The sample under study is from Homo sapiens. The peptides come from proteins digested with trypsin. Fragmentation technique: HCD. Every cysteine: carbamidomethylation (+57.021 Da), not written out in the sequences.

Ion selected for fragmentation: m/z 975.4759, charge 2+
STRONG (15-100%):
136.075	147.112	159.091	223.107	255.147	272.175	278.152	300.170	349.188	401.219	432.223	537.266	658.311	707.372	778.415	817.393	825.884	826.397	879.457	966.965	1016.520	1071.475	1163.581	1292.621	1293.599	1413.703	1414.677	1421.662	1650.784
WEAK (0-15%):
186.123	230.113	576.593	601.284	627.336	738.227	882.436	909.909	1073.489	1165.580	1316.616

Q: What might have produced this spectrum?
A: WLTQEEFHTAAVSTAMK (firm)

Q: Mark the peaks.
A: 147.112 y1; 278.152 y2; 349.188 y3; 537.266 y5; 707.372 y7; 778.415 y8; 879.457 y9; 1016.520 y10; 1163.581 y11; 1292.621 y12; 1421.662 y13; 1650.784 y15; 825.884 y15^2; 882.436 y16^2; 300.170 b2; 401.219 b3; 658.311 b5; 1071.475 b8; 432.223 y4-H2O; 272.175 a2; 966.965 parent-NH3^2; 230.113 internal TQ; 159.091 immonium W

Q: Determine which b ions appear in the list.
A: b2, b3, b5 and b8.

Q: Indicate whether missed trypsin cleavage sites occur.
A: None were missed.